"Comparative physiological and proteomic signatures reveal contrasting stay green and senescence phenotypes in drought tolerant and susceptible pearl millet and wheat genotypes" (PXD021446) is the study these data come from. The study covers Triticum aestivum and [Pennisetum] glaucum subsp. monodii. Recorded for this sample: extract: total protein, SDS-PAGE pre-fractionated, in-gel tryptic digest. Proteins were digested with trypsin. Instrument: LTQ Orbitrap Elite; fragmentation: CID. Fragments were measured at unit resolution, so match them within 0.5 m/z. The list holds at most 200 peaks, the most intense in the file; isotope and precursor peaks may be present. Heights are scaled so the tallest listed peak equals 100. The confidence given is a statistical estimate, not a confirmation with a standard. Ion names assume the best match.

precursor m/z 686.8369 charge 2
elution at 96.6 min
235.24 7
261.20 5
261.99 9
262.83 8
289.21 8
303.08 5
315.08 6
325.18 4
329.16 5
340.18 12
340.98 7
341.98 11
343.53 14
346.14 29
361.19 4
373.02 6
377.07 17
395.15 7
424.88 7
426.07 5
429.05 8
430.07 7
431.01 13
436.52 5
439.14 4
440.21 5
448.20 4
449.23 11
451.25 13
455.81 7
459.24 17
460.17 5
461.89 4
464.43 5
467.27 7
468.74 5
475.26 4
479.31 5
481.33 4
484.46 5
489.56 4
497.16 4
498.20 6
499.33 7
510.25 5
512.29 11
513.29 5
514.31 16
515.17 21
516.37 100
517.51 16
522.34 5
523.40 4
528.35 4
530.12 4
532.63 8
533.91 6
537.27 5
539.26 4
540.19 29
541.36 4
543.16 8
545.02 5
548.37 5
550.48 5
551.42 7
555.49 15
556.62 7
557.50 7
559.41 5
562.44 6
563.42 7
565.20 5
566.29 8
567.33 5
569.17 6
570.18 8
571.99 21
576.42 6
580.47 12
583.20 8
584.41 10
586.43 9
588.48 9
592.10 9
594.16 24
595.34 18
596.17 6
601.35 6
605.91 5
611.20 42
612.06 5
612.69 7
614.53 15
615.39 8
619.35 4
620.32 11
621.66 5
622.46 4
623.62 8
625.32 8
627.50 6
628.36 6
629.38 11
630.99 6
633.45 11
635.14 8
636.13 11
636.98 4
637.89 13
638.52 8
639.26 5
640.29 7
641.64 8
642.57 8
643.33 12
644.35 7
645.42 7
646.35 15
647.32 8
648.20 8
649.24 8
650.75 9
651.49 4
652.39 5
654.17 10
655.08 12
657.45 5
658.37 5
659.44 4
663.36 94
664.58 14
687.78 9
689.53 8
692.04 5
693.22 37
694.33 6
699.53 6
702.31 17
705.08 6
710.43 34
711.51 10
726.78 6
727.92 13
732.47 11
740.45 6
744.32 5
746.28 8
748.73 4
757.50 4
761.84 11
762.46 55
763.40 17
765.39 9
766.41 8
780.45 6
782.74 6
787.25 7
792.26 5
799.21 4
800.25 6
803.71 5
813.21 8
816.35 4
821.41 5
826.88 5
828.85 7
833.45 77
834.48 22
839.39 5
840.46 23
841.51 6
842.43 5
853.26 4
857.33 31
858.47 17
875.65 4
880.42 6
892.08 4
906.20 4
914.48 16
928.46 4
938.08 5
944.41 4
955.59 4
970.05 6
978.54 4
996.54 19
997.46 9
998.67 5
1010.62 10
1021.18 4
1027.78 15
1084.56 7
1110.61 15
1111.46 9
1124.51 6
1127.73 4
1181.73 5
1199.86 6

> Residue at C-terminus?
R, that is, arginine.

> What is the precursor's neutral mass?
1371.659 Da, calculated as (m/z − 1.00728) × 2.

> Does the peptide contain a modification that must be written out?
No modifications to list.

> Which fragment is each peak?
| m/z | ion |
|---|---|
| 289.21 | y2 |
| 329.16 | y3-17 |
| 346.14 | y3 |
| 377.07 | b3 |
| 459.24 | y4 |
| 460.17 | y4 isotope |
| 512.29 | a4 |
| 516.37 | y5 |
| 517.51 | y5 isotope |
| 540.19 | b4 |
| 541.36 | b4 isotope |
| 583.20 | a5 |
| 594.16 | b5-17 |
| 611.20 | b5 |
| 612.06 | b5 isotope |
| 629.38 | y11^2 |
| 646.35 | y6-17 |
| 647.32 | y6-17 isotope |
| 663.36 | y6 |
| 710.43 | b6 |
| 711.51 | b6 isotope |
| 762.46 | y7 |
| 763.40 | y7 isotope |
| 833.45 | y8 |
| 834.48 | y8 isotope |
| 839.39 | b7-18 |
| 857.33 | b7 |
| 858.47 | b7 isotope |
| 914.48 | b8 |
| 996.54 | y9 |
| 997.46 | y9 isotope |
| 1084.56 | b10 |
| 1110.61 | y10 |
| 1111.46 | y10 isotope |

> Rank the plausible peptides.
* DFNYAVFGLGNR | almost certain